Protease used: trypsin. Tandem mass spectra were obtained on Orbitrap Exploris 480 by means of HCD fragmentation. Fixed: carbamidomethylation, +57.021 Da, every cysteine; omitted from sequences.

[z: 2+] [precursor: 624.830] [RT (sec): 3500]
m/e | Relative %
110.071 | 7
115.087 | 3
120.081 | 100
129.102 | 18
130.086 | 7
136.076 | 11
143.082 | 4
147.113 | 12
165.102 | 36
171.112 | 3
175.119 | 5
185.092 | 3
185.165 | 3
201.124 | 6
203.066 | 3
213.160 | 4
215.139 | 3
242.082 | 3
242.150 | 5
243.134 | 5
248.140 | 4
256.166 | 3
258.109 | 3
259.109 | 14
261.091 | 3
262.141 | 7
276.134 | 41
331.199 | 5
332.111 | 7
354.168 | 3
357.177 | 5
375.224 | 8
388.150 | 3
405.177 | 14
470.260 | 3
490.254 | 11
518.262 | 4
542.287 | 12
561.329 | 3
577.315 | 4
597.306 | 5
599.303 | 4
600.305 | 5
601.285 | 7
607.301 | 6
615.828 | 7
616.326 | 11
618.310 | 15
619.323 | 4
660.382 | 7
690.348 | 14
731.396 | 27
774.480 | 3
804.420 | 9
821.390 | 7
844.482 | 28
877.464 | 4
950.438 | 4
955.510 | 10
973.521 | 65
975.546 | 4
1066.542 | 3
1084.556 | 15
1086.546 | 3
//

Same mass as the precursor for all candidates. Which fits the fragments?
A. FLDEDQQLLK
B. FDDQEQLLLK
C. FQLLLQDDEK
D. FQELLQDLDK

Candidate D, FQELLQDLDK. Counting the matched b and y ions gives 1 for A, 1 for B, 3 for C and 11 for D.

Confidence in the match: 0.99
Peaks accounted for:
ion	m/z
immonium F	120.081
y1-H2O	129.102
y1-NH3	130.086
y1	147.113
int. EL-CO	215.139
int. LQ	242.150
int. EL	243.134
a2	248.140
int. QE	258.109
b2-NH3	259.109
y2	262.141
b2	276.134
int. LQD	357.177
y3	375.224
b3-NH3	388.150
b3	405.177
int. LLQD	470.260
y4	490.254
b4	518.262
y9-H2O^2+	542.287
y5-H2O	600.305
y5-NH3	601.285
prec-H2O^2+	615.828
prec-H2O^2+ 13C	616.326
y5	618.310
y6	731.396
y7	844.482
y8-H2O	955.510
y8	973.521
y9-NH3	1084.556